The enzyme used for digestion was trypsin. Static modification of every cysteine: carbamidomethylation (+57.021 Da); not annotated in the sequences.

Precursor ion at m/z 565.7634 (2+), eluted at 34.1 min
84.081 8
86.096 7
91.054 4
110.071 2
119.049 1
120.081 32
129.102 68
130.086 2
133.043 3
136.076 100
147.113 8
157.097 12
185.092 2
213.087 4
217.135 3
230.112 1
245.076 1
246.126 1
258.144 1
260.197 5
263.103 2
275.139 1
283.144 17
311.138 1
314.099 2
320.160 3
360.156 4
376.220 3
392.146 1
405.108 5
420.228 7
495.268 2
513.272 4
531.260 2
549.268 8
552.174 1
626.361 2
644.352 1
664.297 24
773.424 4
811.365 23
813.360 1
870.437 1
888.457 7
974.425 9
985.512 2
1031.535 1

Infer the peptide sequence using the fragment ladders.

Charge 2+ and m/z 565.7634 put the neutral mass of the precursor at 1129.512 Da.

With water plus a proton (19.018) as the starting point, the y ladder from the C-terminus reads:
y1 147.113: +128.095 = K
y2 260.197: +113.084 = L/I
y3 420.228: +160.031 = C(+57.02)
y4 549.268: +129.040 = E
y5 664.297: +115.029 = D
y6 811.365: +147.068 = F
y7 974.425: +163.060 = Y
Subtract the last y ion from the whole peptide (MH+): 156.09 = maybe R, or G + V; order not shown

Here is the b series, read from the N-terminus and starting from a proton (1.007):
b? 157.097: +156.090 = maybe R, or G + V; order not shown
b? 320.160: +163.063 = Y

Partial sequence: {156.090}YFDECLK. L stands for leucine or isoleucine, which have the same mass.

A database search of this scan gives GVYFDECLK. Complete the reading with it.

156.090 = GV (calculated 156.090)
Calculated mass 1129.511 Da; observed 1129.512 Da.

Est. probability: 99%
Interpreted peaks: 84.081 = immonium K-17, 86.096 = immonium L/I, 120.081 = immonium F, 129.102 = a(2), 130.086 = y(1)-17, 133.043 = immonium C(cam), 136.076 = immonium Y, 147.113 = y(1), 157.097 = b(2), 245.076 = internal DE, 260.197 = y(2), 263.103 = internal FD, 275.139 = y(4)^2, 283.144 = internal YF-28, 311.138 = internal YF, 320.160 = b(3), 392.146 = internal FDE, 405.108 = internal DEC, 420.228 = y(3), 531.260 = y(4)-18, 549.268 = y(4), 552.174 = internal FDEC, 664.297 = y(5), 811.365 = y(6), 974.425 = y(7)